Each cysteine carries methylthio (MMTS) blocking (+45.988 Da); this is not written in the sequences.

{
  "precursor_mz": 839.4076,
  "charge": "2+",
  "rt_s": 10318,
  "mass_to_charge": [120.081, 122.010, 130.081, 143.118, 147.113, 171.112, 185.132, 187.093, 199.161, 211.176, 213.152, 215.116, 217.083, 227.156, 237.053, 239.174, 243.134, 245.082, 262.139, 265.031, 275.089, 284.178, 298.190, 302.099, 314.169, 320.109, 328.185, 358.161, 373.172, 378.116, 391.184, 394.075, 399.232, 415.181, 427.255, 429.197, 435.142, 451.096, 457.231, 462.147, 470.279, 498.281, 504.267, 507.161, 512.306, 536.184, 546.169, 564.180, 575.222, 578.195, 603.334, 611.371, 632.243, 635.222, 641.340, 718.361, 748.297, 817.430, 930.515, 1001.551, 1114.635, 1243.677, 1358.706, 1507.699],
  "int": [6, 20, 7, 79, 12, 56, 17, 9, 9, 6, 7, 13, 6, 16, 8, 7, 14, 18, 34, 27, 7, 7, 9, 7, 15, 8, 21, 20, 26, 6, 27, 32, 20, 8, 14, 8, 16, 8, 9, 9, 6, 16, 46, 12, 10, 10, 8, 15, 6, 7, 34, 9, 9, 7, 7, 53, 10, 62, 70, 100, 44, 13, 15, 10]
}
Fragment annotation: y1 147.11 | y2 262.14 | y3 391.18 | y4 504.27 | y5 603.33 | y6 718.36 | y7 817.43 | y8 930.52 | y9 1001.55 | y10 1114.64 | y11 1243.68 | y12 1358.71 | y13 1507.70 | b2 171.11 | b3 320.11 | b5 564.18 | b7 748.30 | y3-H2O 373.17 | b3-H2O 302.10 | b5-H2O 546.17 | a2 143.12 | a5 536.18 | int. EL 243.13 | int. CD 265.03 | int. ELA 314.17 | int. LVD 328.19 | int. DEL 358.16 | int. LCD 378.12 | int. CDE 394.08 | int. ELAL 427.26 | int. DELA 429.20 | int. DVLE 457.23 | int. LCDE 507.16
Suggested sequence: GLCDELALVDVLEDK - 0.99
PTMs: only the fixed ones; Formula: C71H120N16O26S2; Calculated monoisotopic mass: 1676.8001 Da; Backbone bonds with an ion: 13 of 14; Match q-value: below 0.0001; Source protein: L-lactate dehydrogenase B chain (LDHB, P00337); Protein positions: 43-57; Residues the ladder does not order: G1-L2

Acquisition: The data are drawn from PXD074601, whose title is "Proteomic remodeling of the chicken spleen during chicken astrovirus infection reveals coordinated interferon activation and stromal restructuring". The sample material stems from Gallus gallus. The sample: strain: specific-pathogen-free White Leghorn; material: spleen; time: 4 days post-infection. The protease used was trypsin. Instrument: Q Exactive.